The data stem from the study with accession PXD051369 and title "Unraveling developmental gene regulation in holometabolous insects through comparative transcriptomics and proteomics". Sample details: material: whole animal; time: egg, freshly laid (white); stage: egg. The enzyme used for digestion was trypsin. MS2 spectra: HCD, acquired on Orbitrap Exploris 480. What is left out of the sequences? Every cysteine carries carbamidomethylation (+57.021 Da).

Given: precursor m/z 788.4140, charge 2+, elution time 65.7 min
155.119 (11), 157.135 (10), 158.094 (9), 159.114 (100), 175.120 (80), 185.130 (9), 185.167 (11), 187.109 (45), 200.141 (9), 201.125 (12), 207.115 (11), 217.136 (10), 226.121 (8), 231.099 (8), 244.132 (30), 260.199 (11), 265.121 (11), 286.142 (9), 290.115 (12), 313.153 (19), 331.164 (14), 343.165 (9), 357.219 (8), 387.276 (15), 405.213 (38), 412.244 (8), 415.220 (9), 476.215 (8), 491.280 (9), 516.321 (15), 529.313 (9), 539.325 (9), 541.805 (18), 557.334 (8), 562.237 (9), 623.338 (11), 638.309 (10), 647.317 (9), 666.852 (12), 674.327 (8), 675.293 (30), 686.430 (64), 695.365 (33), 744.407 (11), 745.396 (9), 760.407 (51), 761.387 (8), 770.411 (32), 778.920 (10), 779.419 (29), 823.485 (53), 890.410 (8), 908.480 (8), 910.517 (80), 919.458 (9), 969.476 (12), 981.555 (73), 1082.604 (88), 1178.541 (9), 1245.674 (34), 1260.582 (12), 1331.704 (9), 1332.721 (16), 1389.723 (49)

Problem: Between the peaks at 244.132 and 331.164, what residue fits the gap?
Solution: Here the gap is 87.032, a match for serine (S) with its residue mass of 87.032.

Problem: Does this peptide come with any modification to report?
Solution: No modifications to list.

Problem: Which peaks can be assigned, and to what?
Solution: 175.120 y1 +R | 387.276 y3 +LV | 516.321 y4 +E | 686.430 y6 +GI | 823.485 y7 +H | 412.244 y7(2+) | 910.517 y8 +S | 981.555 y9 +A | 491.280 y9(2+) | 1082.604 y10 +T | 541.805 y10(2+) | 1245.674 y11 +Y | 623.338 y11(2+) | 666.852 y12(2+) +S | 1389.723 y13 +G | 695.365 y13(2+) | 187.109 b2 +SV | 244.132 b3 +G | 331.164 b4 +S | 890.410 b9 | 158.094 y1-17 | 226.121 b3-18 | 313.153 b4-18 | 476.215 b5-18 | 159.114 a2 | 265.121 int YT

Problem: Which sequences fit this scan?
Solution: SVGSYTASHGIELVR
Match probability: 99%

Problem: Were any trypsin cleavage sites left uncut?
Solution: None were missed.

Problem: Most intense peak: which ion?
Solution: m/z 159.114 represents a2, namely the first 2 residues (SV), charge 1+, minus CO.

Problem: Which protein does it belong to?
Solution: alanine transaminase (A0A8R2LY49), residues 140 to 154.